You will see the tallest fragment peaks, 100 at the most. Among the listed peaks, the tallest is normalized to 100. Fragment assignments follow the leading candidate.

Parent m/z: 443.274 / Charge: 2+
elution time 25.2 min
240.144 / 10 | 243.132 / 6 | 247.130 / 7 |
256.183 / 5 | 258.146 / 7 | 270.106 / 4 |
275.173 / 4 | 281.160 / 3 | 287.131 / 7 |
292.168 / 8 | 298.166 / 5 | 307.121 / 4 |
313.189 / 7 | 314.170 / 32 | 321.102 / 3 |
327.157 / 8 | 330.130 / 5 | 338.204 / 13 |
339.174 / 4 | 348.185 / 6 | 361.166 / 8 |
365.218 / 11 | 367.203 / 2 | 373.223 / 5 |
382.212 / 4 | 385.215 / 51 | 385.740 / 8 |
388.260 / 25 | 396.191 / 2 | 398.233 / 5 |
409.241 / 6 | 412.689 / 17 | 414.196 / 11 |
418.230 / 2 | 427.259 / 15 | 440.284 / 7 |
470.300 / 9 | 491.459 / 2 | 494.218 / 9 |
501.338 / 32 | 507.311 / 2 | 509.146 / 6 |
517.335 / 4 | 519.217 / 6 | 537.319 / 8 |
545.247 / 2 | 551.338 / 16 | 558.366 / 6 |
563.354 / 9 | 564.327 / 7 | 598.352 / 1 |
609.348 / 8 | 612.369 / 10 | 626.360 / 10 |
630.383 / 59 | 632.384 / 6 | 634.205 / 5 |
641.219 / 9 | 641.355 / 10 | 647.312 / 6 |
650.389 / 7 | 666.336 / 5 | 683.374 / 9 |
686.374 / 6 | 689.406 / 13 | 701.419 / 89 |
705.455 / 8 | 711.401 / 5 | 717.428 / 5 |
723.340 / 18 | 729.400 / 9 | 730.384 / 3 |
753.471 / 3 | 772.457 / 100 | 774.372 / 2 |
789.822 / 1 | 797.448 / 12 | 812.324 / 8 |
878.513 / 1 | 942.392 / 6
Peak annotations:
EL internal: 243.132
y2-NH3: 258.146
y2: 275.173
AEL internal: 314.170
b4-H2O: 367.203
b4: 385.215
y3: 388.260
AELI internal: 427.259
y4: 501.338
y5-H2O: 612.369
y5: 630.383
y6: 701.419
y7: 772.457
Assignment: LAAELIQK
Confidence: 0.99
Next best: n/a
Mods: none | Backbone bonds with an ion: 6 of 7 | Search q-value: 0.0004 | Residues whose order the peaks leave open: Q7-K8

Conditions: Species sampled: Flavobacterium johnsoniae. Proteolysis was carried out with trypsin. Analysis was carried out on timsTOF Pro.